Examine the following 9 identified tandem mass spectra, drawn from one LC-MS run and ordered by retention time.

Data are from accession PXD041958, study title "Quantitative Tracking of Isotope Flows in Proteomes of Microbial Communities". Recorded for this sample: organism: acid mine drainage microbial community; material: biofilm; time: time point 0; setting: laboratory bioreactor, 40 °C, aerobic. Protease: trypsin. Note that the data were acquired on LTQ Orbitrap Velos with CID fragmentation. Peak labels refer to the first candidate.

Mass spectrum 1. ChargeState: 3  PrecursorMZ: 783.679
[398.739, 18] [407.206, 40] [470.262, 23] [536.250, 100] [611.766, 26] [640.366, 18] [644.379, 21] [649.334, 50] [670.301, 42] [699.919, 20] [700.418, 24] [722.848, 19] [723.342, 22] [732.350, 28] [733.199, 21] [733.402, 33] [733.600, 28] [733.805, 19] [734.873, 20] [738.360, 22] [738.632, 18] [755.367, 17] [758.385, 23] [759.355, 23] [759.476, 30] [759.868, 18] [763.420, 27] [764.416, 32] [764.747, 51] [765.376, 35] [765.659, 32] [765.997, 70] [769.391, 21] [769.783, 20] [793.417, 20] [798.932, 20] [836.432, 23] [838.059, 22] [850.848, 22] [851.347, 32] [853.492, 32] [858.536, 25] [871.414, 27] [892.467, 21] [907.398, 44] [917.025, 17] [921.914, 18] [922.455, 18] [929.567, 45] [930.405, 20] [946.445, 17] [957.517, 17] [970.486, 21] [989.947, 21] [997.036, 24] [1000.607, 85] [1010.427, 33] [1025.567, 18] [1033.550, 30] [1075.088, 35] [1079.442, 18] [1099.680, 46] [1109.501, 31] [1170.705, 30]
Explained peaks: 407.21 y3+ +TMR, 536.25 y4+ +E, 649.33 y5+ +I, 1010.43 y8+ +DDM, 1109.50 y9+ +V, 670.30 y11-H2O++
Match: EIETDEFQTFVDDMIETMR
Confidence: fairly confident
Modified residues: none
Molecular formula: C100H153N23O38S2
Order not shown by the fragments: E1-F10, D12-M14, T17-R19

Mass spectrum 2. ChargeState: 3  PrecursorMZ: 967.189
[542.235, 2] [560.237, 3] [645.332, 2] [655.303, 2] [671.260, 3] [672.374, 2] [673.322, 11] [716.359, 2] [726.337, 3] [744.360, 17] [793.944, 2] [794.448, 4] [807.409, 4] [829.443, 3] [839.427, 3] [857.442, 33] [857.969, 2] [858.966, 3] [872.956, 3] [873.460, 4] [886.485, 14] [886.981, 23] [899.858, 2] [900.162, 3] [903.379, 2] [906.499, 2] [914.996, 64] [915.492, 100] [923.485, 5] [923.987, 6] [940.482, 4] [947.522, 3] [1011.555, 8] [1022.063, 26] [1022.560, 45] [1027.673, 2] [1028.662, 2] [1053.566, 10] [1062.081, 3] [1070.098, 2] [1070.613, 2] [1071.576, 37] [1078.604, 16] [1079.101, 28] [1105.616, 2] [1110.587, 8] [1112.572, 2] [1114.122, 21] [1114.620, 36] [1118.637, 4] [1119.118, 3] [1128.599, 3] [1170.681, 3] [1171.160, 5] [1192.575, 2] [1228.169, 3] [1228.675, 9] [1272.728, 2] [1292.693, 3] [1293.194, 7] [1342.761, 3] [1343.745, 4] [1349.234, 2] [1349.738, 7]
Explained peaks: 1342.76 y12+, 793.94 y14++ +MI, 857.97 y15++ +Q, 886.49 y16++ +G, 915.00 y17++ +G, 1022.06 y19++ +LT, 1078.60 y20++ +I, 1114.12 y21++ +A, 1228.17 y23++ +DI, 1292.69 y24++ +E, 1349.23 y25++ +L, 560.24 b5+, 673.32 b6+ +I, 744.36 b7+ +A, 857.44 b8+ +I, 1071.58 b10+ +LT, 1128.60 b11+ +G, 1070.10 y20-NH3++, 1105.62 y21-NH3++, 839.43 b8-H2O+, 1053.57 b10-H2O+, 1110.59 b11-H2O+, 645.33 a6+, 794.45 y14++ 13C, 886.98 y16++ 13C, 915.49 y17++ 13C, 1022.56 y19++ 13C, 1079.10 y20++ 13C, 1114.62 y21++ 13C, 1228.68 y23++ 13C, 1293.19 y24++ 13C
Match: AMLEDIAILTGGQMIAEDLGLKLENLK
Confidence: fairly confident
Modified residues: none
Molecular formula: C127H219N31O41S2
Order not shown by the fragments: A1-M2, L9-T10, M14-I15, A16-K27

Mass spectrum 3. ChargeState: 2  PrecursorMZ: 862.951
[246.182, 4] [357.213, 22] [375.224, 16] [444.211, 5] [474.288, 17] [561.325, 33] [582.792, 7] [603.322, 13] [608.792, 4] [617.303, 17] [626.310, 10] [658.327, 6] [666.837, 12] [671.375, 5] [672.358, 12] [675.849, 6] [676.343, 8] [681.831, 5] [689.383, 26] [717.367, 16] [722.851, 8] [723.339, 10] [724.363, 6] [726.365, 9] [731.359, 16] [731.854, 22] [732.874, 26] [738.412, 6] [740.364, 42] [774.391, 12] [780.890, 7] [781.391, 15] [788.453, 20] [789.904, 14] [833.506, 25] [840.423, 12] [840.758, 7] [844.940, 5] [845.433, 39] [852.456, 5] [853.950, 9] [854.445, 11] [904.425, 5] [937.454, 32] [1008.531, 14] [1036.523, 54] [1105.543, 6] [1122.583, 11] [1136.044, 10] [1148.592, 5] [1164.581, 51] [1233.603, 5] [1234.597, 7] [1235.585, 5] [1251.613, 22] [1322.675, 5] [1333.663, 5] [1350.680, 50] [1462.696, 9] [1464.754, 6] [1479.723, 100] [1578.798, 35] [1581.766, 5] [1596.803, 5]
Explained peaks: 246.18 y2+ +VK, 375.22 y3+ +E, 561.33 y5+ +SV, 689.38 y6+ +Q, 788.45 y7+ +V, 1008.53 y9+ +GY, 1122.58 y10+ +N, 1464.75 y13+ +GRE, 732.87 y13++, 474.29 b4+, 603.32 b5+ +E, 717.37 b6+ +N, 774.39 b7+ +G, 937.45 b8+ +Y, 1036.52 b9+ +V, 1164.58 b10+ +Q, 582.79 b10++, 1251.61 b11+ +S, 626.31 b11++, 1350.68 b12+ +V, 675.85 b12++, 1479.72 b13+ +E, 740.36 b13++, 1578.80 b14+ +V, 789.90 b14++, 357.21 y3-H2O+, 671.38 y6-H2O+, 672.36 y6-NH3+, 1105.54 y10-NH3+, 724.36 y13-NH3++, 1233.60 b11-H2O+, 1234.60 b11-NH3+, 617.30 b11-H2O++, 1333.66 b12-NH3+, 666.84 b12-H2O++, 1462.70 b13-NH3+, 731.36 b13-H2O++, 731.85 b13-NH3++, 780.89 b14-H2O++, 781.39 b14-NH3++, 853.95 parent-H2O++, 854.45 parent-NH3++, 444.21 internal-QSVE
Match: FIGRENGYVQSVEVK
Confidence: confident
Modified residues: none
Molecular formula: C77H121N21O24
Order not shown by the fragments: F1-I2, G3-R4

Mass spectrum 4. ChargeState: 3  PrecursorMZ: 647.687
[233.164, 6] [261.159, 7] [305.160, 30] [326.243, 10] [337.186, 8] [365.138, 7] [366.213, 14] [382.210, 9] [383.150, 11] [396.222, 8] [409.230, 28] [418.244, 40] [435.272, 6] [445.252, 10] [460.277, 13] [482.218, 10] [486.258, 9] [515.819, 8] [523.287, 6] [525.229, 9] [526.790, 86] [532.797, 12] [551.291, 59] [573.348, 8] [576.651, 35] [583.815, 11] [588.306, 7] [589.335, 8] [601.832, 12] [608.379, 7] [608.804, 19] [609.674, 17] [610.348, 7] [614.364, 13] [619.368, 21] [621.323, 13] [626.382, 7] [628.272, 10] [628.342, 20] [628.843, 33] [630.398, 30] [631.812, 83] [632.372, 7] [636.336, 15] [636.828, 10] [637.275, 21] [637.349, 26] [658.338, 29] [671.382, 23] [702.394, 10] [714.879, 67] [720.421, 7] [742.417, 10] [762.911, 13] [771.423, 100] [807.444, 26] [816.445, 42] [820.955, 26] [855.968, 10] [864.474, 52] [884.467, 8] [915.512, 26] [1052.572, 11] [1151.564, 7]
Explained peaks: 445.25 y4+, 573.35 y5+ +K, 702.39 y6+ +E, 551.29 y9++ +RNE, 608.80 y10++ +D, 658.34 y11++ +V, 714.88 y12++ +L, 771.42 y13++ +L, 820.96 y14++ +V, 864.47 y15++ +S, 576.65 y15+++, 609.67 y16+++ +V, 626.38 b7+, 762.91 y13-NH3++, 382.21 b5-H2O+, 608.38 b7-H2O+, 326.24 internal-VLL
Match: GGVSVLLVDRNEEKNVGR
Confidence: confident
Modified residues: none
Molecular formula: C81H141N27O28
Order not shown by the fragments: R10-E12, N15-R18

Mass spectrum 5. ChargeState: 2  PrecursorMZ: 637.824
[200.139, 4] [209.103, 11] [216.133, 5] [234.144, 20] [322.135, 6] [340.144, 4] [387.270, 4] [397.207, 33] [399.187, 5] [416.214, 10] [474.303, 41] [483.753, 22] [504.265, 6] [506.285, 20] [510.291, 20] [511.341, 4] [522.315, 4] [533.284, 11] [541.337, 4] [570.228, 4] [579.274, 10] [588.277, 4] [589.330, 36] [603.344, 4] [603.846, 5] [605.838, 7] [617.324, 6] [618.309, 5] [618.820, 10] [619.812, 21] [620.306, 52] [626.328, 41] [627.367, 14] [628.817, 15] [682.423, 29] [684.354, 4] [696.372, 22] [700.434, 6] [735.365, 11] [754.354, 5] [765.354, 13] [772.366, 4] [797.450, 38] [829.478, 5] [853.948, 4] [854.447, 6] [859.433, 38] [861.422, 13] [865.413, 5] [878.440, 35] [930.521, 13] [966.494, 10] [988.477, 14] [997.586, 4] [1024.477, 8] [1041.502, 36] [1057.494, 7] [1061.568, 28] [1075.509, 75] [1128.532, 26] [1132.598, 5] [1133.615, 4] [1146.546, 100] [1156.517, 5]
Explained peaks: 234.14 y2+ +SK, 397.21 y3+ +Y, 510.29 y4+ +L, 696.37 y5+ +W, 859.43 y6+ +Y, 988.48 y7+ +E, 1075.51 y8+ +S, 1146.55 y9+ +A, 200.14 b2+ +KA, 416.21 b4+ +SE, 579.27 b5+ +Y, 765.35 b6+ +W, 878.44 b7+ +L, 1041.50 b8+ +Y, 1128.53 b9+ +S, 216.13 y2-H2O+, 1057.49 y8-H2O+, 399.19 b4-NH3+, 1024.48 b8-NH3+, 628.82 parent-H2O++
Match: KASEYWLYSK
Confidence: confident
Modified residues: none
Molecular formula: C61H87N13O17
Order not shown by the fragments: none

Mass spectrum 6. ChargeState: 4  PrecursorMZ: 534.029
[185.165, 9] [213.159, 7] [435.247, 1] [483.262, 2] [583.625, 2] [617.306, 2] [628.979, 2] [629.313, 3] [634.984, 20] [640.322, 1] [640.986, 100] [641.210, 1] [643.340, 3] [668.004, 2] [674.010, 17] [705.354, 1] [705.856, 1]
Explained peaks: 483.26 y7++, 705.35 y11++, 583.63 y14+++ +HTT, 617.31 y15+++ +T, 640.99 y16+++ +A, 674.01 y17+++ +V, 213.16 b2+ +IV, 185.17 a2+, 705.86 y11++ 13C
Match: IVATHTTDETVYAELWKR
Confidence: fairly confident
Modified residues: none
Molecular formula: C96H149N25O30
Order not shown by the fragments: H5-T7, D8-V11, Y12-R18

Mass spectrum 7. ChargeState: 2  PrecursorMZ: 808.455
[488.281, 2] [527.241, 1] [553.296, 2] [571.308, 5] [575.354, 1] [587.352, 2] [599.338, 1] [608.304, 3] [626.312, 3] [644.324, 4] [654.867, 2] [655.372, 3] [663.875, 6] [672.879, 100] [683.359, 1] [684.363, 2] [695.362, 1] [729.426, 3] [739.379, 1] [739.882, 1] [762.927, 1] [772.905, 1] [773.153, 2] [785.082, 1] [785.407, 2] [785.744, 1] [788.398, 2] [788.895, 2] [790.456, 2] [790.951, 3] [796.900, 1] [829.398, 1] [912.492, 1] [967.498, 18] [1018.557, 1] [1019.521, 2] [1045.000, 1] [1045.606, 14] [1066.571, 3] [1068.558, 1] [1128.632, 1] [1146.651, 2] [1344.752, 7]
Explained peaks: 488.28 y5+, 587.35 y6+ +V, 1045.61 y10+, 1146.65 y11+ +T, 1344.75 y13+ +PT, 672.88 y13++, 729.43 y14++ +I, 571.31 b6+, 1128.63 b11+, 663.88 y13-H2O++, 553.30 b6-H2O+
Match: TGIPTTPTFIVGGQVK
Confidence: fairly confident
Modified residues: none
Molecular formula: C74H122N18O22
Order not shown by the fragments: T1-G2, P4-T5, P7-I10, G12-K16

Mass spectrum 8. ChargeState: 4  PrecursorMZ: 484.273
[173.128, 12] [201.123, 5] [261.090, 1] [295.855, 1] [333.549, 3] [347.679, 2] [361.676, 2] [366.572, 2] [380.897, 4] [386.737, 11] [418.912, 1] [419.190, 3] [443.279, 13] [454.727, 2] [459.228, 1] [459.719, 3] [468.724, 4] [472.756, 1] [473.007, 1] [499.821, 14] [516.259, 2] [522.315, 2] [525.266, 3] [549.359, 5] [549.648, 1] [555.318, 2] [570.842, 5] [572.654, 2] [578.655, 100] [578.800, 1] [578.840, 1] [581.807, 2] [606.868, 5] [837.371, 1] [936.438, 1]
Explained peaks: 386.74 y7++, 443.28 y8++ +I, 295.86 y8+++, 499.82 y9++ +L, 333.55 y9+++, 549.36 y10++ +V, 366.57 y10+++, 606.87 y11++ +D, 549.65 y14+++ +RDY, 578.66 y15+++ +S, 201.12 b2+ +SI, 361.68 b6++, 837.37 b7+ +D, 419.19 b7++, 936.44 b8+ +V, 468.72 b8++, 525.27 b9++ +L, 581.81 b10++ +I, 459.72 b8-H2O++, 516.26 b9-H2O++, 173.13 a2+
Match: SISRDYDVLIGDKLALR
Confidence: fairly confident
Modified residues: none
Molecular formula: C85H144N24O27
Order not shown by the fragments: S1-I2, R4-Y6, G11-R17

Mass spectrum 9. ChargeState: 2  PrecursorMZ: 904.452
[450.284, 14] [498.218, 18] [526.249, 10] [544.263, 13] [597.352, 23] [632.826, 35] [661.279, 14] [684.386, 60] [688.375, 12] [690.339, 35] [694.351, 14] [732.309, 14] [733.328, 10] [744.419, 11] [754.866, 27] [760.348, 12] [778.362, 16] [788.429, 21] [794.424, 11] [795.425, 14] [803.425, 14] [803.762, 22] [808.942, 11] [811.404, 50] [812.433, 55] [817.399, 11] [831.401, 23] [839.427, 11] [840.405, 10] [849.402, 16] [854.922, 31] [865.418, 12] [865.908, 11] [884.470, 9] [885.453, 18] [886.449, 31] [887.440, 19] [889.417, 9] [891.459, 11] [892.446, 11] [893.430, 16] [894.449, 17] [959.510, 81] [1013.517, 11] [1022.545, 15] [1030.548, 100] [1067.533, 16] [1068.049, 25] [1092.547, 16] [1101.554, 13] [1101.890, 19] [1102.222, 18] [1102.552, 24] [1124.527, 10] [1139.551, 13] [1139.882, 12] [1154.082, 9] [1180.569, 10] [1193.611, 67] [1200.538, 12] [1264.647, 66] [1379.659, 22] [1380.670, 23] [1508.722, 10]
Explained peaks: 450.28 y3+ +FRK, 597.35 y4+ +F, 684.39 y5+ +S, 812.43 y6+ +Q, 959.51 y7+ +F, 1030.55 y8+ +A, 1193.61 y9+ +Y, 1264.65 y10+ +A, 632.83 y10++, 690.34 y11++ +D, 1508.72 y12+ +E, 754.87 y12++, 811.40 y13++ +L, 854.92 y14++ +S, 544.26 b5+, 778.36 b7+ +AY, 849.40 b8+ +A, 1124.53 b10+ +FQ, 831.40 b14++, 794.42 y6-H2O+, 1013.52 y8-NH3+, 526.25 b5-H2O+, 760.35 b7-H2O+
Match: VSLEDAYAFQSFFRK
Confidence: confident
Modified residues: none
Molecular formula: C85H122N20O24
Order not shown by the fragments: F13-R14